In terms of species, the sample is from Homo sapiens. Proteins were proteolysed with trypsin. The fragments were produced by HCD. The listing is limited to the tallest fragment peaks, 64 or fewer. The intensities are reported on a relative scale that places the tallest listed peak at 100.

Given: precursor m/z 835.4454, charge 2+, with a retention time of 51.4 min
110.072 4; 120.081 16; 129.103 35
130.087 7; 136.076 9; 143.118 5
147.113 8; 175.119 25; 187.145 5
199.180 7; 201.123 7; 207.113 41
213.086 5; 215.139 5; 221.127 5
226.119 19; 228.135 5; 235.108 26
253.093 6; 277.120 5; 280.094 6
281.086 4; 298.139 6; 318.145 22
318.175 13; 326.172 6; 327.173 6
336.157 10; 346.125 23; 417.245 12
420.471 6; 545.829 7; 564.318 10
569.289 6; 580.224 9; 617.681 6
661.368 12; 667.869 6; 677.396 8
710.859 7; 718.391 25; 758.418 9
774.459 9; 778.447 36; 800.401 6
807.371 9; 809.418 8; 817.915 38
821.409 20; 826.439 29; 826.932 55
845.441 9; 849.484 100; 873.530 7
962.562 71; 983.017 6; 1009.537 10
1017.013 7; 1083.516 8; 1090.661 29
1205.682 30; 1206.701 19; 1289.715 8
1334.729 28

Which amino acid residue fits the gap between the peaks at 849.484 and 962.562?
Gap: 113.078 | Match: leucine or isoleucine (L/I) | Residue mass: 113.084

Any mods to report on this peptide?
No, none.

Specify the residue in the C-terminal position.
Residue: arginine (R).

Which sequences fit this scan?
{"SFTEDKLATLFLER": "firm, 99%"}

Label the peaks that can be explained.
120.08 (immonium F), 175.12 (y1), 187.15 (int(TL-CO)), 207.11 (a2), 215.14 (int(TL)), 235.11 (b2), 318.15 (b3-H2O), 336.16 (b3), 346.13 (int(TED)), 417.25 (y3), 545.83 (y9 2+), 564.32 (y4), 580.22 (b5), 667.87 (y11 2+), 677.40 (y5), 718.39 (y12 2+), 778.45 (y6), 821.41 (b7), 826.44 (precursor-H2O 2+), 826.93 (precursor-NH3 2+), 849.48 (y7), 962.56 (y8), 1090.66 (y9), 1205.68 (y10), 1334.73 (y11)

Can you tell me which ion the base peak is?
m/z 849.484: y7, the last 7 residues (ATLFLER), charge 1+.

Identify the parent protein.
Ferroxidase HEPHL1 (HEPHL1, Q6MZM0), residues 52 to 65.

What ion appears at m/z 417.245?
What appears at m/z 417.245 is y3, namely the last 3 residues (LER), charge 1+.